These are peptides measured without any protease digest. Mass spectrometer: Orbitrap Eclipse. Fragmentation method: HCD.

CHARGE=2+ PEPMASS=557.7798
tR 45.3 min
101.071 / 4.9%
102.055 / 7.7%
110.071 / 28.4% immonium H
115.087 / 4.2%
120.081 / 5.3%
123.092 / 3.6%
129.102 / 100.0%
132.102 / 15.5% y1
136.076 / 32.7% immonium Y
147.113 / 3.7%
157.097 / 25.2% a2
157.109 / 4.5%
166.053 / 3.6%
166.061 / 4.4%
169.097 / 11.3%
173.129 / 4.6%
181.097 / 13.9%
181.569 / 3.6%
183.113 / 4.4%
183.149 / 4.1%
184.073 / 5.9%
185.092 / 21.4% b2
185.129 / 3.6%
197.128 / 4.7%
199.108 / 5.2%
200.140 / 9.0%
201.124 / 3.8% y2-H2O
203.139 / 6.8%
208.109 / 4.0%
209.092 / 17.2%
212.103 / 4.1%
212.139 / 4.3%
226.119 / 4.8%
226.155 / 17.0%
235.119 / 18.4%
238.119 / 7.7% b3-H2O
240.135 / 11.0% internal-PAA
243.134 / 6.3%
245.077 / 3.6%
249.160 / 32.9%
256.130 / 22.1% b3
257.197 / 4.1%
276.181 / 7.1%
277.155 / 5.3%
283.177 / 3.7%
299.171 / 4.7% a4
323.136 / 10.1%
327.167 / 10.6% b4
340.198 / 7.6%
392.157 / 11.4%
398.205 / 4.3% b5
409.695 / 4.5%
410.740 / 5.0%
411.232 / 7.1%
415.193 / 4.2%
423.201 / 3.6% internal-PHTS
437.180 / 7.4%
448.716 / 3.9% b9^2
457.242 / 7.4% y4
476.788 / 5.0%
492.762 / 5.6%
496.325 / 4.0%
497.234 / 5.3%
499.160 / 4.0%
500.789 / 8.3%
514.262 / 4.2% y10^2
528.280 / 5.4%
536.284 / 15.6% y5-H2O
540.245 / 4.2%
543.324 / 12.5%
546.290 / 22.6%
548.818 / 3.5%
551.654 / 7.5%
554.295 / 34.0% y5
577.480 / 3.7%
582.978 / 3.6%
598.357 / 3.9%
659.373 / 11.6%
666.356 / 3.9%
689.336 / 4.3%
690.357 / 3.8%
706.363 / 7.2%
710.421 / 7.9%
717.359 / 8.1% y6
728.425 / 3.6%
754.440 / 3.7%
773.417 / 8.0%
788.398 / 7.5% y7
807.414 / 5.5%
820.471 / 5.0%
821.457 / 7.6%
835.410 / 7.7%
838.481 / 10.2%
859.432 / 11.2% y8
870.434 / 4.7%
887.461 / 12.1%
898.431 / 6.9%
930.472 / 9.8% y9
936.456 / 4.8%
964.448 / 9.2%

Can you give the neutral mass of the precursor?
The value is 1113.545 Da, the product of (m/z − 1.00728) and 2.

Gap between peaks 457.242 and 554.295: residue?
It works out to 97.053, which fits proline (P) (residue mass 97.053).

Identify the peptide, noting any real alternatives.
SPAAAYPHTSL (99%)

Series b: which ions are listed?
b2, b3, b4, b5 and b9.